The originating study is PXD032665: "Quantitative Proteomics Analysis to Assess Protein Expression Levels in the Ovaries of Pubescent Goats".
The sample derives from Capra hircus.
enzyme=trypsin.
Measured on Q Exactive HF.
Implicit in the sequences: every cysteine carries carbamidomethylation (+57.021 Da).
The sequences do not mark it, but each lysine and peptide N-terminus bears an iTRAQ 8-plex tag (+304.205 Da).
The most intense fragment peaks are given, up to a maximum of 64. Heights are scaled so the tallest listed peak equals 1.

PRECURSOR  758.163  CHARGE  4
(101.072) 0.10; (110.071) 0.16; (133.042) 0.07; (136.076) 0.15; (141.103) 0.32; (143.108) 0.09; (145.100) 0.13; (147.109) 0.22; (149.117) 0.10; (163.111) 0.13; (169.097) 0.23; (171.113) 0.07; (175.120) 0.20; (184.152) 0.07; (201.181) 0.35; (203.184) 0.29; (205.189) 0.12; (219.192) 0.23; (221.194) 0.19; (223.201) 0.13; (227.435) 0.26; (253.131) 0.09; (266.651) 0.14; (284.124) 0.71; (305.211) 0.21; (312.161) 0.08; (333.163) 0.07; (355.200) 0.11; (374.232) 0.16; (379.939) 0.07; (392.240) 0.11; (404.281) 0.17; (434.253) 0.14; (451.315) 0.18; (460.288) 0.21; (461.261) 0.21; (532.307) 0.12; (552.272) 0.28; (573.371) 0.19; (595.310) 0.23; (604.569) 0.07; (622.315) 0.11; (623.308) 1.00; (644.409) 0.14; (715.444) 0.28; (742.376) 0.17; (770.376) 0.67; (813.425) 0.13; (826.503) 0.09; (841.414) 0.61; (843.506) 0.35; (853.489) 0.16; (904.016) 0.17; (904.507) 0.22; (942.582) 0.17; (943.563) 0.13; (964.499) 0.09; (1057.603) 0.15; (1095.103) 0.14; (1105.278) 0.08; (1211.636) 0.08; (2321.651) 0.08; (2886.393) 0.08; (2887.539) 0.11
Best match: SCAFAPADVTSEKDVQAALTLAR
Chance of being right: 99%
PTMs: only the fixed ones
Molecular formula: C117[13C]14H217N35[15N]2O42S
Calculated mass: 3028.6113 Da
Matched intensity: 55%
Bond coverage: 15 of 22
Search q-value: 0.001
Neutral mass: 3028.623 Da
Annotated peaks:
(101.072) 0.10 "imm Q"; (110.071) 0.16 "n/a"; (133.042) 0.07 "imm C(cam)"; (136.076) 0.15 "n/a"; (141.103) 0.32 "int AP-CO"; (143.108) 0.09 "n/a"; (145.100) 0.13 "n/a"; (147.109) 0.22 "n/a"; (149.117) 0.10 "n/a"; (163.111) 0.13 "n/a"; (169.097) 0.23 "int AP"; (171.113) 0.07 "n/a"; (175.120) 0.20 "y(1)"; (184.152) 0.07 "n/a"; (201.181) 0.35 "n/a"; (203.184) 0.29 "n/a"; (205.189) 0.12 "n/a"; (219.192) 0.23 "n/a"; (221.194) 0.19 "n/a"; (223.201) 0.13 "n/a"; (227.435) 0.26 "n/a"; (253.131) 0.09 "n/a"; (266.651) 0.14 "n/a"; (284.124) 0.71 "int PAD"; (305.211) 0.21 "cleaved tag"; (312.161) 0.08 "n/a"; (333.163) 0.07 "n/a"; (355.200) 0.11 "n/a"; (374.232) 0.16 "n/a"; (379.939) 0.07 "n/a"; (392.240) 0.11 "b(1)"; (404.281) 0.17 "n/a"; (434.253) 0.14 "n/a"; (451.315) 0.18 "n/a"; (460.288) 0.21 "y(4)"; (461.261) 0.21 "n/a"; (532.307) 0.12 "n/a"; (552.272) 0.28 "b(2)"; (573.371) 0.19 "y(5)"; (595.310) 0.23 "a(3)"; (604.569) 0.07 "n/a"; (622.315) 0.11 "n/a"; (623.308) 1.00 "b(3)"; (644.409) 0.14 "y(6)"; (715.444) 0.28 "y(7)"; (742.376) 0.17 "n/a"; (770.376) 0.67 "b(4)"; (813.425) 0.13 "a(5)"; (826.503) 0.09 "n/a"; (841.414) 0.61 "b(5)"; (843.506) 0.35 "y(8)"; (853.489) 0.16 "y(13)++"; (904.016) 0.17 "y(14)++"; (904.507) 0.22 "n/a"; (942.582) 0.17 "y(9)"; (943.563) 0.13 "n/a"; (964.499) 0.09 "n/a"; (1057.603) 0.15 "y(10)"; (1095.103) 0.14 "y(18)++"; (1105.278) 0.08 "n/a"; (1211.636) 0.08 "n/a"; (2321.651) 0.08 "n/a"; (2886.393) 0.08 "n/a"; (2887.539) 0.11 "n/a"